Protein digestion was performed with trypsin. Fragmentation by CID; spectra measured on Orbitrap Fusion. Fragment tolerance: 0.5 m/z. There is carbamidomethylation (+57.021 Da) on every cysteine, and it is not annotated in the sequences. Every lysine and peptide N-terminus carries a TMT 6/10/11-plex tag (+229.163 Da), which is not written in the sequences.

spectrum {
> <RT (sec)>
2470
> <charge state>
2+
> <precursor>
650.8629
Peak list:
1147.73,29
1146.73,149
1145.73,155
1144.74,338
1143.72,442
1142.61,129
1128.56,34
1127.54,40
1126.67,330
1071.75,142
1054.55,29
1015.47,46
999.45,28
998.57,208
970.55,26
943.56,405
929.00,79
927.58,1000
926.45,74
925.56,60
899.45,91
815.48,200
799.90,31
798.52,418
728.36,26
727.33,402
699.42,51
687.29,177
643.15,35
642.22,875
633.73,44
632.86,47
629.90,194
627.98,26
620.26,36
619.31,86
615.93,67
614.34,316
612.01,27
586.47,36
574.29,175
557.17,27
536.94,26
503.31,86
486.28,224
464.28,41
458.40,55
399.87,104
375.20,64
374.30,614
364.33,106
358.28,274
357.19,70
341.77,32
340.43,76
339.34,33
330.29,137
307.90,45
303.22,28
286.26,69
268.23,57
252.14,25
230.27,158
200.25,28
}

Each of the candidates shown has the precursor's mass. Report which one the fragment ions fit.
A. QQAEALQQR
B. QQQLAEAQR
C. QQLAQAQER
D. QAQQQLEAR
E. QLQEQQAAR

Answer: B
Series b and y, matched ions: 9 for A, 16 for B, 8 for C, 7 for D and 4 for E.

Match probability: 99%
Identified fragments:
303.22,y2
374.30,y3
503.31,y4
252.14,y4²⁺
574.29,y5
687.29,y6
815.48,y7
943.56,y8
358.28,b1
486.28,b2
614.34,b3
727.33,b4
798.52,b5
927.58,b6
998.57,b7
1126.67,b8
286.26,y2-NH3
357.19,y3-NH3
925.56,y8-H2O
926.45,y8-NH3
330.29,a1
458.40,a2
586.47,a3
970.55,a7
642.22,precursor-H2O²⁺
375.20,y3 iso1
728.36,b4 iso1
999.45,b7 iso1
1127.54,b8 iso1